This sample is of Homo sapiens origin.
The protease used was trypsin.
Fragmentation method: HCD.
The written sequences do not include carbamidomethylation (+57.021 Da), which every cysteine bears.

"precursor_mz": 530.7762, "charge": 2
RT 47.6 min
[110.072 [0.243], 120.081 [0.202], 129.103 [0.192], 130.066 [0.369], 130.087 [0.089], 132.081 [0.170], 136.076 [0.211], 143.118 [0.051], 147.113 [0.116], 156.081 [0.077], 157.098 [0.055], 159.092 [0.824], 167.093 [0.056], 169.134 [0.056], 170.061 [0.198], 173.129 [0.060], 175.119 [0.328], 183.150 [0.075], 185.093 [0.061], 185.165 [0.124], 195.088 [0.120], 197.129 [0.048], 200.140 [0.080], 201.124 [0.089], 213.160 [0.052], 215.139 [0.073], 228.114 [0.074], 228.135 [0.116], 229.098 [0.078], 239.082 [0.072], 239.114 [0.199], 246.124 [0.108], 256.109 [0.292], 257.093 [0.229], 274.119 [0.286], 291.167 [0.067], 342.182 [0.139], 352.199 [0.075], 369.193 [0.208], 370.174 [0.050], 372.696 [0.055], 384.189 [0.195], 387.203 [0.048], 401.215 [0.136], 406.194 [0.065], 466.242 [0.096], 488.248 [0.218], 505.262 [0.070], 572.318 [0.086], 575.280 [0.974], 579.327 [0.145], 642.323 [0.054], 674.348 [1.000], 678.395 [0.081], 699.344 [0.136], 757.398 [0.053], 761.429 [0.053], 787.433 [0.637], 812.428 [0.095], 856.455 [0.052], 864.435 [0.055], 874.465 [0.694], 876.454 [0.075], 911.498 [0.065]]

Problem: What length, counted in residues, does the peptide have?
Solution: Residues: 9.

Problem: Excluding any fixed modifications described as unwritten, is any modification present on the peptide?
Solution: No modifications to list.

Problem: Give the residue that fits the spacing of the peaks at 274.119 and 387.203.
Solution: The gap is 113.084, which matches leucine or isoleucine (L/I), residue mass 113.084.

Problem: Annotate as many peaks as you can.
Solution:
175.119,y1
401.215,y3
488.248,y4
575.280,y5
674.348,y6
787.433,y7
874.465,y8
274.119,b2
387.203,b3
384.189,y3-NH3
856.455,y8-H2O
256.109,b2-H2O
369.193,b3-H2O
642.323,b6-H2O
246.124,a2
157.098,internal SP-CO
173.129,internal SI-CO
185.093,internal SP
185.165,internal IV-CO
201.124,internal SI
213.160,internal IV
159.092,immonium W

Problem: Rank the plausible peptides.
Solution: WSIVSSPER (confidence 99%)

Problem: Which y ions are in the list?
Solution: y1, y3, y4, y5, y6, y7 and y8.

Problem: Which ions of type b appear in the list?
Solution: b2 and b3.